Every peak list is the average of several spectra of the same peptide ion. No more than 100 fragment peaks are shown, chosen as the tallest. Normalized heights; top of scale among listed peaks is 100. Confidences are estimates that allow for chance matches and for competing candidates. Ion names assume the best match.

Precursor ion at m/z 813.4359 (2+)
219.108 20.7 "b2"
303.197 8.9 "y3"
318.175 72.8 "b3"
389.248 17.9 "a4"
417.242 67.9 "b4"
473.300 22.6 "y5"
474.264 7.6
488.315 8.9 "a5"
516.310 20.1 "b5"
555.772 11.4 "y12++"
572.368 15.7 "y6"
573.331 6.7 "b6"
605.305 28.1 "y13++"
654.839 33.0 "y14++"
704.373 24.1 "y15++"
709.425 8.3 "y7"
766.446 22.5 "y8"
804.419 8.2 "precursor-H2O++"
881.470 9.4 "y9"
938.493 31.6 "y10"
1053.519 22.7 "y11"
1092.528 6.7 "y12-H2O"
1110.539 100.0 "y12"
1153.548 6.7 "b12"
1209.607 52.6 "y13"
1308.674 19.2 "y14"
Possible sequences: {"AFVVVGDGDGHVGLGVK": "almost certain"}
Mods: none | Theoretical neutral mass: 1624.8573 Da | Intensity explained: 99% | Bond coverage: 12 of 16 | Order not fixed by the main ion series: A1-F2, G13-L14, G15-K17

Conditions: Taxon: Zea mays. Spectra were acquired by CID fragmentation.